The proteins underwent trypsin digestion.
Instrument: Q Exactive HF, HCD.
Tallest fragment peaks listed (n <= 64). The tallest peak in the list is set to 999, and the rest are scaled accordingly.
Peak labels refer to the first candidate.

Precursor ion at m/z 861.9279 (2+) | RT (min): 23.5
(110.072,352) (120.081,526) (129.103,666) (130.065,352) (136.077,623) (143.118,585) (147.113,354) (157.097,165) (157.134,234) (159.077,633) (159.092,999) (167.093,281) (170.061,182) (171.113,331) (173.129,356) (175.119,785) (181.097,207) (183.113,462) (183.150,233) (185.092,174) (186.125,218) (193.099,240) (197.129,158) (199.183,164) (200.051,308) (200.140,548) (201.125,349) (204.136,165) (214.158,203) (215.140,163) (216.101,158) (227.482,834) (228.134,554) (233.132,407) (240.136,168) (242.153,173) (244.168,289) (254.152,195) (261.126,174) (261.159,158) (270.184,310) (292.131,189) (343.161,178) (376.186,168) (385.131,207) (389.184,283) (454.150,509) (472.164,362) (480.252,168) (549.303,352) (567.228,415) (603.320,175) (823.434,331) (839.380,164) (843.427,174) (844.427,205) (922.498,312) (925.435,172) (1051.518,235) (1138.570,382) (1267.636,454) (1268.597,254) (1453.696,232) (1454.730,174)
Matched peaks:
120.081 immonium F
143.118 a2
171.113 b2
175.119 y1
270.184 b3
343.161 GVE[Carbamidomethyl] internal
480.252 y4
823.434 y7
922.498 y8
1138.570 y10
1267.636 y11
1453.696 y12
Peptide candidates:
1. LGVE[Carbamidomethyl]ESEVTLEASFR 60%
2. [Carbamidomethyl]-LGVEESEVTLEASFR 10%
3. something else 30%